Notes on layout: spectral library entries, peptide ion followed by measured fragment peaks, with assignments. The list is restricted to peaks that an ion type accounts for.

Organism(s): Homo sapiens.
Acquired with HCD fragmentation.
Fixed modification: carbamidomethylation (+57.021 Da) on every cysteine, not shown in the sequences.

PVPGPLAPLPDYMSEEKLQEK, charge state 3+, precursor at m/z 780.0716
x=104.053 y=124 (M immonium)
x=129.103 y=232 (y1-H2O)
x=136.076 y=267 (Y immonium)
x=147.113 y=139 (y1)
x=155.082 y=316 (internal PG)
x=169.098 y=91 (internal AP)
x=169.134 y=795 (a2)
x=183.150 y=385 (internal PL-CO)
x=197.129 y=365 (b2)
x=211.144 y=339 (internal PL)
x=213.087 y=138 (internal PD)
x=252.135 y=148 (internal PGP)
x=268.166 y=148 (internal GPL)
x=282.182 y=290 (internal PLA)
x=339.204 y=145 (internal GPLA)
x=365.219 y=312 (internal PGPL)
x=376.151 y=90 (internal PDY)
x=404.215 y=78 (y3)
x=436.256 y=936 (internal PGPLA)
x=495.759 y=84 (y8++)
x=517.299 y=106 (y4)
x=632.378 y=88 (b7)
x=642.811 y=119 (y10++)
x=645.394 y=82 (y5)
x=714.699 y=288 (y19+++)
x=748.851 y=1000 (y12++)
x=774.442 y=90 (y6)
x=796.384 y=148 (y13-H2O++)
x=805.392 y=100 (y13++)
x=853.920 y=891 (y14++)
x=889.439 y=432 (y15++)
x=903.481 y=84 (y7)
x=990.512 y=313 (y8)
x=1023.019 y=131 (y18++)
x=1023.518 y=232 (b19-NH3++)
x=1071.547 y=248 (y19++)
x=1121.552 y=146 (y9)
x=1284.622 y=228 (y10)
x=1496.698 y=301 (y12)
x=1706.834 y=193 (y14)
Assignment confidence: 0.99

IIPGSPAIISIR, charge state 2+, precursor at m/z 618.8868
x=127.087 y=48 (internal PG-CO)
x=141.102 y=16 (internal PA-CO)
x=145.061 y=18 (internal GS)
x=155.081 y=302 (internal PG)
x=157.097 y=20 (internal SP-CO)
x=167.081 y=14 (internal SP-H2O)
x=169.097 y=52 (internal PA)
x=175.119 y=71 (y1)
x=185.092 y=21 (internal SP)
x=199.180 y=468 (a2)
x=224.103 y=25 (internal PGS-H2O)
x=227.175 y=134 (b2)
x=238.118 y=147 (internal SPA-H2O)
x=242.113 y=514 (internal PGS)
x=256.129 y=30 (internal SPA)
x=282.181 y=35 (internal PAI)
x=288.202 y=15 (y2)
x=339.166 y=16 (internal PGSP)
x=355.197 y=12 (internal IPGS)
x=369.214 y=21 (internal SPAI)
x=375.235 y=128 (y3)
x=385.250 y=265 (y7++)
x=395.264 y=19 (internal PAII)
x=410.203 y=55 (internal PGSPA)
x=419.760 y=326 (y8-H2O++)
x=428.765 y=93 (y8++)
x=448.270 y=17 (y9-H2O++)
x=482.300 y=11 (internal PAIIS)
x=488.319 y=247 (y4)
x=496.798 y=117 (y10-H2O++)
x=505.803 y=896 (y10++)
x=523.287 y=60 (internal PGSPAI)
x=562.346 y=17 (y11++)
x=601.403 y=291 (y5)
x=636.373 y=30 (b7)
x=672.439 y=177 (y6)
x=769.492 y=854 (y7)
x=838.512 y=15 (y8-H2O)
x=856.524 y=236 (y8)
x=895.536 y=13 (y9-H2O)
x=913.545 y=464 (y9)
x=992.590 y=19 (y10-H2O)
x=1010.598 y=1000 (y10)
Assignment confidence: 0.99

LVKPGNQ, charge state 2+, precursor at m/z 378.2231
x=130.050 y=134 (y1-NH3)
x=147.076 y=135 (y1)
x=155.082 y=33 (internal PG)
x=185.165 y=912 (a2)
x=213.159 y=119 (b2)
x=226.154 y=58 (internal KP)
x=244.092 y=42 (y2-NH3)
x=261.118 y=50 (y2)
x=269.123 y=168 (internal PGN)
x=318.139 y=27 (y3)
x=397.220 y=40 (internal KPGN)
x=398.166 y=150 (y4-NH3)
x=415.191 y=645 (y4)
x=526.264 y=220 (y5-NH3)
x=543.287 y=1000 (y5)
x=642.356 y=209 (y6)
Assignment confidence: 0.99

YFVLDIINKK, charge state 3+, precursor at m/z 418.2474
x=120.081 y=394 (F immonium)
x=129.102 y=119 (y1-H2O)
x=130.086 y=30 (y1-NH3)
x=136.076 y=1000 (Y immonium)
x=147.113 y=43 (y1)
x=185.165 y=238 (internal VL-CO)
x=201.123 y=51 (internal LD-CO)
x=213.160 y=78 (internal VL)
x=219.149 y=344 (internal FV-CO)
x=228.134 y=28 (internal IN)
x=229.118 y=71 (internal LD)
x=243.145 y=106 (internal NK)
x=247.144 y=130 (internal FV)
x=251.670 y=16 (y4++)
x=257.197 y=17 (y2-H2O)
x=275.207 y=82 (y2)
x=283.144 y=454 (a2)
x=308.213 y=29 (y5++)
x=311.139 y=177 (b2)
x=328.186 y=82 (internal VLD)
x=342.202 y=62 (internal LDI)
x=356.228 y=32 (internal INK)
x=365.728 y=32 (y6++)
x=372.224 y=67 (y3-NH3)
x=389.250 y=216 (y3)
x=410.206 y=51 (b3)
x=422.269 y=114 (y7++)
x=456.245 y=25 (internal DIIN)
x=471.801 y=102 (y8++)
x=475.255 y=38 (internal FVLD)
x=485.309 y=20 (y4-NH3)
x=502.335 y=208 (y4)
x=545.338 y=59 (y9++)
x=615.417 y=162 (y5)
x=638.323 y=31 (b5)
x=712.436 y=17 (y6-H2O)
x=713.420 y=38 (y6-NH3)
x=730.445 y=419 (y6)
x=825.519 y=16 (y7-H2O)
x=843.528 y=308 (y7)
x=942.600 y=22 (y8)
Assignment confidence: 0.99

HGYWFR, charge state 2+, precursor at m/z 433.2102
x=110.072 y=1000 (H immonium)
x=112.087 y=16 (R-NH3 immonium)
x=120.081 y=57 (F immonium)
x=136.076 y=63 (Y immonium)
x=158.093 y=47 (y1-NH3)
x=159.092 y=185 (W immonium)
x=167.093 y=83 (a2)
x=175.119 y=164 (y1)
x=193.098 y=30 (internal GY-CO)
x=195.089 y=255 (b2)
x=221.092 y=12 (internal GY)
x=305.161 y=84 (y2-NH3)
x=322.188 y=41 (y2)
x=330.156 y=24 (a3)
x=334.155 y=14 (internal WF)
x=340.141 y=93 (b3-H2O)
x=350.151 y=22 (internal YW)
x=358.152 y=65 (b3)
x=407.172 y=46 (internal GYW)
x=424.204 y=44 (prec-H2O++)
x=491.245 y=44 (y3-NH3)
x=508.270 y=86 (y3)
x=544.232 y=33 (b4)
x=654.310 y=11 (y4-NH3)
x=671.332 y=223 (y4)
x=691.303 y=19 (b5)
x=711.328 y=30 (y5-NH3)
x=728.353 y=873 (y5)
Assignment confidence: 0.98

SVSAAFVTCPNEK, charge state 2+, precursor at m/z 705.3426
x=159.077 y=264 (internal SA)
x=159.113 y=1000 (a2)
x=173.127 y=150 (internal VT-CO)
x=187.108 y=681 (b2)
x=201.123 y=136 (internal VT)
x=256.129 y=192 (b3-H2O)
x=262.086 y=228 (internal TC)
x=327.166 y=279 (b4-H2O)
x=398.206 y=206 (b5-H2O)
x=487.251 y=879 (y4)
x=647.277 y=201 (y5)
x=748.328 y=953 (y6)
x=847.394 y=666 (y7)
x=994.457 y=926 (y8)
x=1065.503 y=264 (y9)
x=1223.565 y=273 (y11)
Assignment confidence: 0.99